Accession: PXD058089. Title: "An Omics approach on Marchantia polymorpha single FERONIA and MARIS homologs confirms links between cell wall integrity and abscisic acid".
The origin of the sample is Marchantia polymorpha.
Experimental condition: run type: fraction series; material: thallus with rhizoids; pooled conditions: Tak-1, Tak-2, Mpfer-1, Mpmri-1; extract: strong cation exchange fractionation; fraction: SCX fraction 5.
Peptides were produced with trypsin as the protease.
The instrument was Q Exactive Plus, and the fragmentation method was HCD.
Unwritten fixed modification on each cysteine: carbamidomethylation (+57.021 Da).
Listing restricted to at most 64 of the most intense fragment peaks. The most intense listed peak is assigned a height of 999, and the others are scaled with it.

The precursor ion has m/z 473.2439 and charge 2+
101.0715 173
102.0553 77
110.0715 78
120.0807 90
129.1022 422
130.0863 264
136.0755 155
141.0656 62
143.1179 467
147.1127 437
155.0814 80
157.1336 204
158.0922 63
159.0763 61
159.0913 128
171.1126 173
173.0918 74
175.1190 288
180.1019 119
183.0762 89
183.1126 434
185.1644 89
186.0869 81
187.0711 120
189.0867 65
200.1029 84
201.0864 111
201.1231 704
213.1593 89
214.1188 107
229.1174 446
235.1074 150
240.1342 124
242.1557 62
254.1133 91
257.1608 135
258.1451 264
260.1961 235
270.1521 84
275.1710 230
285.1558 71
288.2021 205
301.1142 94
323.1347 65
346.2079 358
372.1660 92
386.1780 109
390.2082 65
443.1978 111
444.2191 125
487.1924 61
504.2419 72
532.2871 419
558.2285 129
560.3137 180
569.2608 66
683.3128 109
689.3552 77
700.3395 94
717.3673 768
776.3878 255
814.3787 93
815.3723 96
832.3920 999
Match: LDGQWAQK 99%
PTMs: none | Theoretical neutral mass: 944.4716 Da | Error: +1.8 ppm | Share of listed intensity explained: 55% | Bonds covered: 6 of 7 | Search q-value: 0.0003 | Measured neutral mass: 944.473 Da | Stretches of unproven order: G3-Q4
Marked peaks: 147.11 (y1), 275.17 (y2), 346.21 (y3), 532.29 (y4), 717.37 (y6), 832.39 (y7), 229.12 (b2), 129.10 (y1-H2O), 130.09 (y1-NH3), 257.16 (y2-H2O), 700.34 (y6-NH3), 814.38 (y7-H2O), 815.37 (y7-NH3), 201.12 (a2), 258.15 (a3), 158.09 (internal GQ-CO), 186.09 (internal GQ), 200.10 (internal AQ), 301.11 (internal DGQ), 372.17 (internal GQW), 487.19 (internal DGQW), 101.07 (imm Q), 159.09 (imm W)
Apparently also in the isolation window: GLSEGLQSR, charge 2, m/z 473.75; its peaks: 171.11 (b2), 175.12 (y1), 390.21 (y3), 560.31 (y5), 689.36 (y6), 776.39 (y7)